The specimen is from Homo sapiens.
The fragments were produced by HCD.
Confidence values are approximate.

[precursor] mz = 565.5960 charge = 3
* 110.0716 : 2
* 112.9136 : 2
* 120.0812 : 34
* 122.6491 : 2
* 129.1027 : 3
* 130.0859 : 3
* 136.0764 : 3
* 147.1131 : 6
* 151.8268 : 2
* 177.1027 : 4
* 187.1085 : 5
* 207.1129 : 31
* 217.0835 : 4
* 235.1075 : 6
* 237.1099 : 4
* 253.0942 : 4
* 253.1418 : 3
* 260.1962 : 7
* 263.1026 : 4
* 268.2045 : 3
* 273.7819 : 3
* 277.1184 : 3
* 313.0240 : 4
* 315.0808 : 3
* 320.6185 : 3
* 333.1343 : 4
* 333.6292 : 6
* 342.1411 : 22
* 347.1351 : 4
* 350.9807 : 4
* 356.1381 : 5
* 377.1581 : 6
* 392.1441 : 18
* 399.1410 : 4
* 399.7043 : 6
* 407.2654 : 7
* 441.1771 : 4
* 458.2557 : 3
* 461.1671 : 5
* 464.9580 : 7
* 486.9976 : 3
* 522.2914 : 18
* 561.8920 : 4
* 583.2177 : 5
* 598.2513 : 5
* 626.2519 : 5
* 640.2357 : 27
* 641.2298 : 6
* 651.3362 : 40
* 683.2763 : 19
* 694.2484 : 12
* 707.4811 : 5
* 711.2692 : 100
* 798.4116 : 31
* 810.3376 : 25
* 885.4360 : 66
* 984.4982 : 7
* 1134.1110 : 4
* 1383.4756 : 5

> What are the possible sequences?
DTDHNGAVSFEDFIK
Reliability: almost certain, 99%

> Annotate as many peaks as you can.
y1 = 147.1131 | y2 = 260.1962 | y3 = 407.2654 | y4 = 522.2914 | y5 = 651.3362 | y6 = 798.4116 | y6(2+) = 399.7043 | y7 = 885.4360 | y8 = 984.4982 | b2 = 217.0835 | b5 = 583.2177 | b6 = 640.2357 | b6(2+) = 320.6185 | b7 = 711.2692 | b7(2+) = 356.1381 | b8 = 810.3376 | y1-H2O = 129.1027 | y1-NH3 = 130.0859 | b7-NH3 = 694.2484 | b7-H2O(2+) = 347.1351 | a7 = 683.2763 | internal-VS = 187.1085 | internal-SF-CO = 207.1129 | internal-SF = 235.1075 | internal-DH = 253.0942 | internal-DF = 263.1026 | internal-FE = 277.1184 | internal-FED = 392.1441 | immonium H = 110.0716 | immonium F = 120.0812

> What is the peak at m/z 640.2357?
The peak at m/z 640.2357 belongs to b6, i.e. the first 6 residues (DTDHNG), charge 1+.

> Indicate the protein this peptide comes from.
Kv channel-interacting protein 4 (KCNIP4, Q6PIL6), residues 133 to 147.

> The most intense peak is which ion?
The peak at m/z 711.2692 comes from b7, that is, the first 7 residues (DTDHNGA), charge 1+.

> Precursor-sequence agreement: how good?
Error +4.6 ppm vs. calculated m/z 565.5934.